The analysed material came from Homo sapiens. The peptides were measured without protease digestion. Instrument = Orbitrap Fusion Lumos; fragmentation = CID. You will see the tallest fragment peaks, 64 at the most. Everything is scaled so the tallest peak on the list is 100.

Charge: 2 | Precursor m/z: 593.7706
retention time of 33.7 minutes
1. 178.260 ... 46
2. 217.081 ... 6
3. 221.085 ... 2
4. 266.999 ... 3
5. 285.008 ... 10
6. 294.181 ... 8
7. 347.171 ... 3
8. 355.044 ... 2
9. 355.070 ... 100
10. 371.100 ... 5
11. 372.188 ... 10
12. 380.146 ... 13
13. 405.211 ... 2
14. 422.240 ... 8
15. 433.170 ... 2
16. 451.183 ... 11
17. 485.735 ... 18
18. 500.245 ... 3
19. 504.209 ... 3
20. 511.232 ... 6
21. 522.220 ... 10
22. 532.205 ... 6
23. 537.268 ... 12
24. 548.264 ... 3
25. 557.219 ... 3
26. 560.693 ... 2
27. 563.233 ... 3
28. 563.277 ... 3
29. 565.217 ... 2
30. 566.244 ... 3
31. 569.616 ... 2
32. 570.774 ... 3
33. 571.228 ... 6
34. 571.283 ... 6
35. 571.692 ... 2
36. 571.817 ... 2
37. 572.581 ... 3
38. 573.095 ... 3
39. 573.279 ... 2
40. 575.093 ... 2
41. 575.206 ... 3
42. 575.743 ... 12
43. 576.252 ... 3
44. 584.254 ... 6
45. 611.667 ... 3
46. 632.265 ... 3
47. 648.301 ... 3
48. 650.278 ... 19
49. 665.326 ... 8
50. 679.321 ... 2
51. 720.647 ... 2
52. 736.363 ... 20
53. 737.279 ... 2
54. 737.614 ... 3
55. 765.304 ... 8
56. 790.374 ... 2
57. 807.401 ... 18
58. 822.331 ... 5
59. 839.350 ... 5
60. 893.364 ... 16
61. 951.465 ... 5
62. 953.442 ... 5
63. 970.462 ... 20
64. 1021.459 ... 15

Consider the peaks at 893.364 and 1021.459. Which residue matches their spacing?
The match is lysine (K): gap 128.095, residue mass 128.095.

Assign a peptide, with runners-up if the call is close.
1. SEYAAQDQKF | secure

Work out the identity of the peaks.
- y2, 294.18
- y3, 422.24
- y4, 537.27
- y5, 665.33
- y6, 736.36
- y7, 807.40
- y8, 970.46
- y8++, 485.74
- b2, 217.08
- b3, 380.15
- b4, 451.18
- b5, 522.22
- b6, 650.28
- b7, 765.30
- b8, 893.36
- b9, 1021.46
- b9++, 511.23
- y3-NH3, 405.21
- y5-NH3, 648.30
- y7-NH3, 790.37
- y8-NH3, 953.44
- b4-H2O, 433.17
- b5-H2O, 504.21
- b6-H2O, 632.27
- DQK internal, 372.19
- QDQK internal, 500.25

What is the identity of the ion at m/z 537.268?
m/z 537.268, ion y4, the last 4 residues (DQKF), charge 1+.

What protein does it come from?
CDK2-associated and cullin domain-containing protein 1 (CACUL1, Q86Y37), residues 322 to 331.

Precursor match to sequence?
Error in ppm: -3.0 (calculated m/z 593.7724).

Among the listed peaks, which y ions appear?
y2, y3, y4, y5, y6, y7 and y8.